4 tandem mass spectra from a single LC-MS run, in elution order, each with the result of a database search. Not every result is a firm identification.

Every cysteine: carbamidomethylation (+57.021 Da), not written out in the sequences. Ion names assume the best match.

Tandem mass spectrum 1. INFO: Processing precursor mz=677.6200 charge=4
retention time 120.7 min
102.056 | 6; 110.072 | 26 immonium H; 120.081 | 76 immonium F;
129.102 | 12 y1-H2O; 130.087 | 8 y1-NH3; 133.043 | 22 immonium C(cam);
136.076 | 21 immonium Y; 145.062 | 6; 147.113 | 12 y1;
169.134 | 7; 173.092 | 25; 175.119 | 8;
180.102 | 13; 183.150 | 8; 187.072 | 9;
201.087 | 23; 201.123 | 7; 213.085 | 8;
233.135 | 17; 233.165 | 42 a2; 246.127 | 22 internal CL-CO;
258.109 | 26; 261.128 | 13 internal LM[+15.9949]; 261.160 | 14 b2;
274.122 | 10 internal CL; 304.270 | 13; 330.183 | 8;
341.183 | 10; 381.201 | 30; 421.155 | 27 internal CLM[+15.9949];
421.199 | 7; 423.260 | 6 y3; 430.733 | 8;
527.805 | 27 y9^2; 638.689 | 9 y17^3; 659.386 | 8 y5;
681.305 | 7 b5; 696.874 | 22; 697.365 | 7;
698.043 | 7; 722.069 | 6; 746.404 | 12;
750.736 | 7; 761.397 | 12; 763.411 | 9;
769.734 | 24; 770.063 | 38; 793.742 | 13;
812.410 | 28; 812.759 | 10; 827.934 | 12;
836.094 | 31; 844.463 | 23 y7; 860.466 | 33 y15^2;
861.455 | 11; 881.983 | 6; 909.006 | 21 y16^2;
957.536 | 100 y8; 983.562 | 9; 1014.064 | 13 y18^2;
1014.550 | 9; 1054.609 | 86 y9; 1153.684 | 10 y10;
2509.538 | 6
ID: LFCLM[+15.9949]LPPSTHLQVPIGQHVYLK, 0.99
Precursor mass error: +4.4 ppm; Matched intensity: 56%; Backbone bonds with an ion: 12 of 22; Source protein: Cytochrome b5 reductase 4 (CYB5R4, Q7L1T6)

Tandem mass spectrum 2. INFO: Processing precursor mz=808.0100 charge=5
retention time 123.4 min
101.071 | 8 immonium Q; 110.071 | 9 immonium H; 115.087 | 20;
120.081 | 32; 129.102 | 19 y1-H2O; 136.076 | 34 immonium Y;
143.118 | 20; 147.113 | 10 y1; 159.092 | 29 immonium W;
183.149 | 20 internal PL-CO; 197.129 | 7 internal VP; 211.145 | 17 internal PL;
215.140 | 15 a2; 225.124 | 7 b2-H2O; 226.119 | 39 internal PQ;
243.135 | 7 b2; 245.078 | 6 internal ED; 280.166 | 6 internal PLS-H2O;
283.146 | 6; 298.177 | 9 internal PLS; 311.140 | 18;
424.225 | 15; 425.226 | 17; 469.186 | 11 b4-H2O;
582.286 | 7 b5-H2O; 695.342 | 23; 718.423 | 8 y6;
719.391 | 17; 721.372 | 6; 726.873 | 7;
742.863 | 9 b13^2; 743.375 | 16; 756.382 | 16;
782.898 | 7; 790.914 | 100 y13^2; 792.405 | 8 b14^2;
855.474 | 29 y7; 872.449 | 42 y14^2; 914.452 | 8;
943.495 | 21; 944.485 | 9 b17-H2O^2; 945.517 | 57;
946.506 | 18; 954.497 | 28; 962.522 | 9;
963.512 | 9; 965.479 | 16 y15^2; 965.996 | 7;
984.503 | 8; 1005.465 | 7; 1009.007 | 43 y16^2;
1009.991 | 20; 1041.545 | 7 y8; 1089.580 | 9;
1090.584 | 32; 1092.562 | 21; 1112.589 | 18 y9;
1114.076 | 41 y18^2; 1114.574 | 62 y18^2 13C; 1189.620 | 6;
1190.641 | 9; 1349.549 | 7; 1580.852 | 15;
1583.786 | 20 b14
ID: ELEDLEVDGQKVEVPQPLSWYPEELAWHTNLSRK picked at isotope +1, 0.70; alternatively ELEDLEVDGQKVEVPQ[+0.9840]PLSWYPEELAWHTNLSRK, 0.20
Source protein: RNA cytosine C(5)-methyltransferase NSUN2 (NSUN2, Q08J23)

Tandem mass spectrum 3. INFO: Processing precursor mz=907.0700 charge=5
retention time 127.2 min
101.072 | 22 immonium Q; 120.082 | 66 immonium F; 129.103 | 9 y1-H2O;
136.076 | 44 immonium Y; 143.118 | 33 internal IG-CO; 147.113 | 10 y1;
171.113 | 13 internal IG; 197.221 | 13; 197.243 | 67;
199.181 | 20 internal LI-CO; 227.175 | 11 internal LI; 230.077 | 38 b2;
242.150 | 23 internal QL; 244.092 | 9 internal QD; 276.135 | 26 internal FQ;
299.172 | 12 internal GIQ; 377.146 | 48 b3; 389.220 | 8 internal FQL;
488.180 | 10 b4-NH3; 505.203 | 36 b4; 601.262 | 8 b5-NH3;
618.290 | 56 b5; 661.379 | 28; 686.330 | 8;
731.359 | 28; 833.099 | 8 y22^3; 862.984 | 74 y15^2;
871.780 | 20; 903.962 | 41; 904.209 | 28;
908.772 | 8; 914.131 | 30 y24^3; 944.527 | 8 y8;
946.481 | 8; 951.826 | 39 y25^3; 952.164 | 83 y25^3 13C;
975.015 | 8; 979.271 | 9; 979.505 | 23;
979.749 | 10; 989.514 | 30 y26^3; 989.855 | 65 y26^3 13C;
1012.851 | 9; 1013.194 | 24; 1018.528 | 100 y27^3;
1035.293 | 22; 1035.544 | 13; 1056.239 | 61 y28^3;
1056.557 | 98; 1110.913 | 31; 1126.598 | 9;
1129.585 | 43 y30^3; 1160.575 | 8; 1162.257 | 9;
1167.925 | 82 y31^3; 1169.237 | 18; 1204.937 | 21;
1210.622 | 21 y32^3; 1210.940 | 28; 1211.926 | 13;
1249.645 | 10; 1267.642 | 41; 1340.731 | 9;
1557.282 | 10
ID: NDFQLIGIQDGYLSLLQDSGEVREDLRLPEGDLGKEIEQK picked at isotope +1, 0.80; alternatively something else, 0.20

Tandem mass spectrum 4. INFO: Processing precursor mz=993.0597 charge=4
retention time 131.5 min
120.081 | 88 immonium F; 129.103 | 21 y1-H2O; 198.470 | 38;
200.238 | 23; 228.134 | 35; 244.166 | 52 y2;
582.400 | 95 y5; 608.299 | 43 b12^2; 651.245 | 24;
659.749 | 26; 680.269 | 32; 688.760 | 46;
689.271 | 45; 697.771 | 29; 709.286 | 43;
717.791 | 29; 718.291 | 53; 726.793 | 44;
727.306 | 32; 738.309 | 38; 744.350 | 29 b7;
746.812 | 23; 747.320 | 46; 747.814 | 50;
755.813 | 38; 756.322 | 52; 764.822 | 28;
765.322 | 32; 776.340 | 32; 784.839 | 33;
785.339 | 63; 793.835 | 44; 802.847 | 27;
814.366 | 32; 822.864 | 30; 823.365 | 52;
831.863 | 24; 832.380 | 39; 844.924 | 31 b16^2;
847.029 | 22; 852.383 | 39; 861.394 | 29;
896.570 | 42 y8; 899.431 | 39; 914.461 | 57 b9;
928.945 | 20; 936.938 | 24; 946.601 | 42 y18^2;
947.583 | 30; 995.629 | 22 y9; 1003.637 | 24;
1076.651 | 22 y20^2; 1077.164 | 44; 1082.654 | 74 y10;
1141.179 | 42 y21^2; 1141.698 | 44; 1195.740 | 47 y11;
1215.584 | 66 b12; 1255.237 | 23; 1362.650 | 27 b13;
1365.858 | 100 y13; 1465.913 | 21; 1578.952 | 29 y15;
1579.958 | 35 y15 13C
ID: SNDGKIEGLTAEFVNLEFLSLINVGLISVSNLPKLPK, 0.90
Precursor mass error: +5.6 ppm; Matched intensity: 38%; Backbone bonds with an ion: 15 of 36; Source protein: Acidic leucine-rich nuclear phosphoprotein 32 family member B (ANP32B, Q92688)

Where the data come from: Origin (species): Homo sapiens. Experimental condition: strain: HEK293; material: cells; fraction: 14. The protein sample was treated with trypsin for digestion. Fragmentation was carried out by HCD.